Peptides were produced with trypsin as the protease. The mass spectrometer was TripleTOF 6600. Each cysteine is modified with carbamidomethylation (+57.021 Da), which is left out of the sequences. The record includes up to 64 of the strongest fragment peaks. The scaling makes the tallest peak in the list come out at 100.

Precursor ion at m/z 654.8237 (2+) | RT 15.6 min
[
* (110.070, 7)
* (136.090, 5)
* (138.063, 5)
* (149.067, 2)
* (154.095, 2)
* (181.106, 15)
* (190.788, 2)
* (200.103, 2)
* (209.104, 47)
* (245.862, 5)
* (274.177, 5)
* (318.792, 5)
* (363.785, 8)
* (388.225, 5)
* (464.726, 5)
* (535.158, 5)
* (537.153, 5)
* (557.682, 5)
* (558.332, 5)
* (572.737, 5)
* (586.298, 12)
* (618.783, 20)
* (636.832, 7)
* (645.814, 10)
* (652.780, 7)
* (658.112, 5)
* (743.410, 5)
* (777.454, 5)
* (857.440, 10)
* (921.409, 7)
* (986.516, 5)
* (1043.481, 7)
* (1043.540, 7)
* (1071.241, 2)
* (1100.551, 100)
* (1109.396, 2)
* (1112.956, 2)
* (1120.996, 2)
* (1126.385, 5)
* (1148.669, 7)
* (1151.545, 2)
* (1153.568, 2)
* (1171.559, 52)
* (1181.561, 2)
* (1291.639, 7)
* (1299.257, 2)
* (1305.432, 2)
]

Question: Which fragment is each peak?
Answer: 388.225 (y3 +NVR), 558.332 (y5 +GI), 743.410 (y7 +NA), 986.516 (y9 +EN), 1043.540 (y10 +G), 1100.551 (y11 +G), 1171.559 (y12 +A), 586.298 (y12++), 209.104 (b2 +HA), 921.409 (b10), 1153.568 (y12-H2O), 181.106 (a2), 645.814 (parent-H2O++), 110.070 (Imm-H)

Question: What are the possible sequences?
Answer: HAGGENNAGINVR
Est. probability: 0.99
Runners-up: n/a

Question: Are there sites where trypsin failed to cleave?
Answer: Zero missed sites.

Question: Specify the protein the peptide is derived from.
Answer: T-complex protein 1 subunit delta (CEY00_Acc29273, A0A2R6PCL6), residues 480 to 492 (other genes whose proteins hold it: 1).